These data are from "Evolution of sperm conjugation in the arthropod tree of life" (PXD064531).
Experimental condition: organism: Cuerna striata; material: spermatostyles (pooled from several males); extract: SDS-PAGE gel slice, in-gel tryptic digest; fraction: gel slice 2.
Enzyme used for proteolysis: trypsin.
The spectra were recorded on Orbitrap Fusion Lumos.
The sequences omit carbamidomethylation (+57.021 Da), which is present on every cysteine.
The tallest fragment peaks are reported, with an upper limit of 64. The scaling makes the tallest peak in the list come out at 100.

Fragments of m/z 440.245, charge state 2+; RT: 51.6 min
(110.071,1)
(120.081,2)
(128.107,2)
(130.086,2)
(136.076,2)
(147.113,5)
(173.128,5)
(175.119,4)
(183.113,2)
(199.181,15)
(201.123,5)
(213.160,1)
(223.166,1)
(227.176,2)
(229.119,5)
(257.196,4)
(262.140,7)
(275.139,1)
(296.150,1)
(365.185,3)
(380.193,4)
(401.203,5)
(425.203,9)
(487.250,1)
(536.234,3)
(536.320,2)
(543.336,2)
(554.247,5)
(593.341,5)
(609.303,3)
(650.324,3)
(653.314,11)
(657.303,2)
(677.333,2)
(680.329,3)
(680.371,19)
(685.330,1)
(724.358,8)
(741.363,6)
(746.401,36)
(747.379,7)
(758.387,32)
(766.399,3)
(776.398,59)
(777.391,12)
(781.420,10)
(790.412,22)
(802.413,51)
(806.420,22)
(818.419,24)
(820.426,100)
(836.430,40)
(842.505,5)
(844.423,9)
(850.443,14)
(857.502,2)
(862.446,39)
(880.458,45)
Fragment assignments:
| m/z | ion |
|---|---|
| 130.09 | y1-NH3 |
| 136.08 | imm. Y |
| 147.11 | y1 |
| 199.18 | a2 |
| 227.18 | b2 |
| 262.14 | y2 |
| 425.20 | y3 |
| 536.23 | y4-H2O |
| 554.25 | y4 |
| 653.31 | y5 |
| 766.40 | y6 |
Sequence: LIVEYDK - 0.90
Mods: none | Formula: C41H66N8O13 | Calculated monoisotopic mass: 878.4749 Da | Intensity explained: 9% | Bonds covered: 6 of 6 | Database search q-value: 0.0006 | Observed mass: 878.475 Da